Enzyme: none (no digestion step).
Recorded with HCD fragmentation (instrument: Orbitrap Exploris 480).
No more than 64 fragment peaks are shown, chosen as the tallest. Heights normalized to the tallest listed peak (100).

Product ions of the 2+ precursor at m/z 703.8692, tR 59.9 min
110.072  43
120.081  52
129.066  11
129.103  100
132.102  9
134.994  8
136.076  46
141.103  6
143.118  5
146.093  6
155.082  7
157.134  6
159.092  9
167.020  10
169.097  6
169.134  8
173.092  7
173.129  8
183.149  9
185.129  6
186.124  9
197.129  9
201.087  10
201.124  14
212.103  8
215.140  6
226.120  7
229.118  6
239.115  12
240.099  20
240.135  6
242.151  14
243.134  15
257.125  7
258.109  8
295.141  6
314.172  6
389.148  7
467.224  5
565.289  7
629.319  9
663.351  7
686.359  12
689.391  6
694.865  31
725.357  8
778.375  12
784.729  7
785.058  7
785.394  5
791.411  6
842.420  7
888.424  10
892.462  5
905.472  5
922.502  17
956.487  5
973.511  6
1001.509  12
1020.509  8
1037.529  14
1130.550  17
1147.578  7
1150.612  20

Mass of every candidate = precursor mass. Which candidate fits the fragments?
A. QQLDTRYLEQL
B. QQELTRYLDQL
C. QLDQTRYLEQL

It is A, QQLDTRYLEQL. b and y ions with a match: 6 for A, 4 for B and 4 for C.

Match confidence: 99%
Peaks accounted for: y1 132.102, imm(Y) 136.076, b2-H2O 239.115, b2-NH3 240.099, y2-H2O 242.151, y2-NH3 243.134, b2 257.125, b4-H2O 467.224, b9-H2O(2+) 565.289, b10-H2O(2+) 629.319, precursor-H2O(2+) 694.865, b6-NH3 725.357, b7-NH3 888.424, y7-NH3 905.472, y7 922.502, b8-NH3 1001.509, y8-NH3 1020.509, y8 1037.529, b9-NH3 1130.550, b9 1147.578, y9 1150.612